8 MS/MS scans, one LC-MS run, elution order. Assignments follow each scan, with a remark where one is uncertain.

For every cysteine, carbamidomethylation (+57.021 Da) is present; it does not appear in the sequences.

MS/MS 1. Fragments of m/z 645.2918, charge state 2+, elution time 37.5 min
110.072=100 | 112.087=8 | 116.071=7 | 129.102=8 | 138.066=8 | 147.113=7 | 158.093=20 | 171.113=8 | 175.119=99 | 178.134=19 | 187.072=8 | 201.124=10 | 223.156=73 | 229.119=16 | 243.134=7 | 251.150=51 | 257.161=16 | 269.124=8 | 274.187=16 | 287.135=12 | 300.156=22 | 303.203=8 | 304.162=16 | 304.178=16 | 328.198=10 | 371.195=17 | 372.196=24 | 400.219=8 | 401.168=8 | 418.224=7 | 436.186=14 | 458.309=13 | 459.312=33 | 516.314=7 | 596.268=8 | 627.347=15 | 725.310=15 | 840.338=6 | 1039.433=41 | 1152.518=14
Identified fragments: 110.07 [imm(H)]; 112.09 [imm(R-NH3)]; 158.09 [y1-NH3]; 175.12 [y1]; 223.16 [a2]; 251.15 [b2]; 287.14 [y2-NH3]; 304.16 [y2]; 304.18 [b3-H2O]; 596.27 [y4]; 725.31 [y5]; 840.34 [y6]; 1039.43 [y8]; 1152.52 [y9]
Best candidate: HLAQDEYEER [secure, 99%]
PTMs: none; Chemical formula: C54H80N16O21; Intensity explained: 60%; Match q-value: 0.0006; Order not fixed by the main ion series: A3-Q4, Y7-E8

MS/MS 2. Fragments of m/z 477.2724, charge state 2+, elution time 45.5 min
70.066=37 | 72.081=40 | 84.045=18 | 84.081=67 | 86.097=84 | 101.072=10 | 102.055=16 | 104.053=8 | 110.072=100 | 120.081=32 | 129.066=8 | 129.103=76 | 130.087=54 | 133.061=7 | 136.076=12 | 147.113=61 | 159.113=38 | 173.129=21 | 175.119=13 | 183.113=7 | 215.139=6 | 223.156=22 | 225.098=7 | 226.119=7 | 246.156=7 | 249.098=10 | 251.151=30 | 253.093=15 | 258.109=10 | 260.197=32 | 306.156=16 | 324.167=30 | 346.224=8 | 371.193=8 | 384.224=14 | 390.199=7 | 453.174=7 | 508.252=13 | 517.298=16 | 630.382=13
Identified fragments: 72.08 [imm(V)]; 84.05 [imm(E-H2O)]; 84.08 [imm(K-NH3)]; 86.10 [imm(L/I)]; 101.07 [int. AG-CO]; 102.06 [imm(E)]; 110.07 [imm(H)]; 129.07 [int. AG]; 129.10 [y1-H2O]; 130.09 [y1-NH3]; 147.11 [y1]; 159.11 [a2]; 223.16 [int. HL-CO]; 251.15 [int. HL]; 258.11 [int. AGE]; 260.20 [y2]; 306.16 [b3-H2O]; 324.17 [b3]; 371.19 [int. LAGE]; 384.22 [y7^2+]; 517.30 [y5]; 630.38 [y6]
Best candidate: SVHLAGELK [secure, 99%]
PTMs: none; Chemical formula: C42H72N12O13; Intensity explained: 77%; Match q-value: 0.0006; Order not fixed by the main ion series: S1-V2, A5-E7

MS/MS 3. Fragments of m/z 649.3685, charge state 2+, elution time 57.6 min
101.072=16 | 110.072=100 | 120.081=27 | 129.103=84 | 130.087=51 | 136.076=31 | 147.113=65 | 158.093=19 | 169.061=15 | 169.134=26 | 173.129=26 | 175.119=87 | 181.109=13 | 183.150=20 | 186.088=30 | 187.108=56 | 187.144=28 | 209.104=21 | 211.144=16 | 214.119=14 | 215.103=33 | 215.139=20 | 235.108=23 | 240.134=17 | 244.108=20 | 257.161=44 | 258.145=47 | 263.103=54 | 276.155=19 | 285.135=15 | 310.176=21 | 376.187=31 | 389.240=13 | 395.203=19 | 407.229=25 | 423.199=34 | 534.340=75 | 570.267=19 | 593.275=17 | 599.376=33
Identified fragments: 110.07 [imm(H)]; 120.08 [imm(F)]; 129.10 [y1-H2O]; 130.09 [y1-NH3]; 147.11 [y1]; 187.11 [a2]; 215.10 [b2]; 258.15 [a3]; 276.16 [y2]; 389.24 [y3]; 395.20 [a4]; 423.20 [b4]; 570.27 [b5]; 599.38 [y5]
Best candidate: DVAHFKPIIEK as its M+1 isotope [secure, 99%]
PTMs: none; Chemical formula: C61H97N15O16; Intensity explained: 45%; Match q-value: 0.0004; Order not fixed by the main ion series: D1-V2, A3-H4, P7-I8

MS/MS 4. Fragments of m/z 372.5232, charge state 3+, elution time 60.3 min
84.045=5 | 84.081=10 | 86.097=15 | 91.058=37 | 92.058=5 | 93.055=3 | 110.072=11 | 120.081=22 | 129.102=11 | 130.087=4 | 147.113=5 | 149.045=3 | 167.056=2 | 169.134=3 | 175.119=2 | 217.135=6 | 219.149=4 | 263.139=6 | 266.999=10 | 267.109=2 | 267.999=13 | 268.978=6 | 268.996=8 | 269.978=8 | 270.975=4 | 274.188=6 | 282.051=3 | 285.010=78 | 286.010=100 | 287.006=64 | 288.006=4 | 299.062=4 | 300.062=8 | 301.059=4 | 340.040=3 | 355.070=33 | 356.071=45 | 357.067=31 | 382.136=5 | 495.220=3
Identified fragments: no assignments
Best candidate: unassigned

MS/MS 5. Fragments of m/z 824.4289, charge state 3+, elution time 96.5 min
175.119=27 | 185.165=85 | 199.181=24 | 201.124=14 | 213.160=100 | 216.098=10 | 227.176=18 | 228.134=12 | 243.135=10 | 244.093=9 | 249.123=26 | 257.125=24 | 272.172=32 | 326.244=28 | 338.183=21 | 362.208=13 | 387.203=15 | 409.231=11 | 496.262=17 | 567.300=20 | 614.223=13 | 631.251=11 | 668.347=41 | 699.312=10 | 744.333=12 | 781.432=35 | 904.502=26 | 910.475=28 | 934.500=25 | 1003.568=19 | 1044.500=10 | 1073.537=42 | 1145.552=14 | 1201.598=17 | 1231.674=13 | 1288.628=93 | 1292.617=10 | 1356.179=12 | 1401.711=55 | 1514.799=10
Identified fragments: 175.12 [y1]; 185.17 [a2]; 199.18 [int. LL-CO]; 201.12 [int. IS]; 213.16 [b2]; 216.10 [int. SQ]; 227.18 [int. LL]; 228.13 [int. NI]; 243.14 [int. EI]; 244.09 [int. GEG]; 272.17 [y2]; 326.24 [b3]; 409.23 [y3]; 496.26 [y4]; 567.30 [y5]; 668.35 [y6]; 781.43 [y7]; 910.48 [y8]; 1073.54 [y9]; 1201.60 [y10]; 1288.63 [y11]; 1401.71 [y12]; 1514.80 [y13]
Best candidate: IVLLGEGCNIISQYEITASHPR as its M+1 isotope [probable, 90%]; or IVLLGEGCN(deam)IISQYEITASHPR [outside chance, 5%]
The 1 Da shift has two readings: isotope or deamidation.
PTMs: only the fixed ones; Chemical formula: C108H176N30O34S; Intensity explained: 73%; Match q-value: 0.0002; Order not fixed by the main ion series: I1-V2, L4-N9

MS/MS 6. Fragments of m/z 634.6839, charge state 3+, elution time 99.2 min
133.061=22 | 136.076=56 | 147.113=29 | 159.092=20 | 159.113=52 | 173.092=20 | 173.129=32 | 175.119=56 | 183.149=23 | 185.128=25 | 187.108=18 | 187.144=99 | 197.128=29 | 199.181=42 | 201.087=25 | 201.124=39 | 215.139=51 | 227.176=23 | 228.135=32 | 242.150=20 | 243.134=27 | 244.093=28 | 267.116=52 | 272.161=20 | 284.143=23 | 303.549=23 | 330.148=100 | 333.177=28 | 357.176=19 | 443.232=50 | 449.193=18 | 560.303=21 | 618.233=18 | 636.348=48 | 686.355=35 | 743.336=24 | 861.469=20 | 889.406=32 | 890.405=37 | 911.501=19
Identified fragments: 147.11 [y1]; 333.18 [y3]; 560.30 [y5]; 686.36 [b6]; 861.47 [y8]
Best candidate: FPLAEQIQISTLVQGEK as its M+1 isotope [uncertain, 60%]; or none of these [uncertain, 40%]

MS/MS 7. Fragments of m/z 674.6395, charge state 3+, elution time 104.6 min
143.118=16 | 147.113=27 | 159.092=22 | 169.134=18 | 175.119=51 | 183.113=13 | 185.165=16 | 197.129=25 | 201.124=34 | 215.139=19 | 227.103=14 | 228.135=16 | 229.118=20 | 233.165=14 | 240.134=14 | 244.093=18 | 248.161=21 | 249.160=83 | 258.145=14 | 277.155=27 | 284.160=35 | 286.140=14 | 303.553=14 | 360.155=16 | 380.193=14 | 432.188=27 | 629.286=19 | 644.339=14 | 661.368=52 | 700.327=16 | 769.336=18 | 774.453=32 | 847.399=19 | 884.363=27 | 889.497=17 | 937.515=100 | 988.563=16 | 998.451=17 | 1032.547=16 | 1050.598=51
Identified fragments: 147.11 [y1]; 248.16 [y2]; 769.34 [y6]; 884.36 [y7]
Best candidate: SPFDFCGLVLDYNEDTK as its M+2 isotope [favoured, 75%]; or none of these [outside chance, 25%]

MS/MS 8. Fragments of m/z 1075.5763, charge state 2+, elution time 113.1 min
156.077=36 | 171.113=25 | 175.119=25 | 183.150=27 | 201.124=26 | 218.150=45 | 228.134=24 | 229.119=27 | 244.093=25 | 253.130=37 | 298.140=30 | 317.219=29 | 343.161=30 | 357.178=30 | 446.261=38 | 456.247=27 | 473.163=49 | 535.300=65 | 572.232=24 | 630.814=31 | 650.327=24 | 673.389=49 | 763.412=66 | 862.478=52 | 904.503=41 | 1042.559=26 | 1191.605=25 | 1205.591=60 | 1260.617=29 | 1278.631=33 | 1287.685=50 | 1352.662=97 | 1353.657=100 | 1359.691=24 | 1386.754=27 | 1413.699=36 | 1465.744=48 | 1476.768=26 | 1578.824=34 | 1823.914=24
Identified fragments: 171.11 [b2]; 201.12 [y2-NH3]; 218.15 [y2]; 228.13 [int. VGA]; 229.12 [int. DL]; 317.22 [y3]; 357.18 [int. GDLA]; 446.26 [y4]; 535.30 [y11-H2O^2+]; 630.81 [b13-H2O^2+]; 673.39 [y7]; 763.41 [b8]; 862.48 [b9]; 1191.61 [b12]; 1260.62 [b13-H2O]; 1278.63 [b13]; 1287.69 [y13]; 1359.69 [b14-H2O]; 1386.75 [y14]; 1476.77 [b15]
Best candidate: GIVGDLAHVAEESVVGAVEVAK as its M+1 isotope [probable, 90%]
PTMs: none; Chemical formula: C94H157N25O32; Intensity explained: 47%; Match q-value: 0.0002; Order not fixed by the main ion series: G1-I2, V3-H8, A10-E12, G16-V18, A21-K22

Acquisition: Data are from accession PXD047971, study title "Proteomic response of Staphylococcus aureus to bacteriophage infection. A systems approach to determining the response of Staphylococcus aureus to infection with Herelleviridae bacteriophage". Sample: Staphylococcus aureus. Sample conditions: strain: SA191REV (sequence type 239); material: cells; medium: LB. Peptides were generated by digestion with trypsin. Which instrument? Q Exactive HF.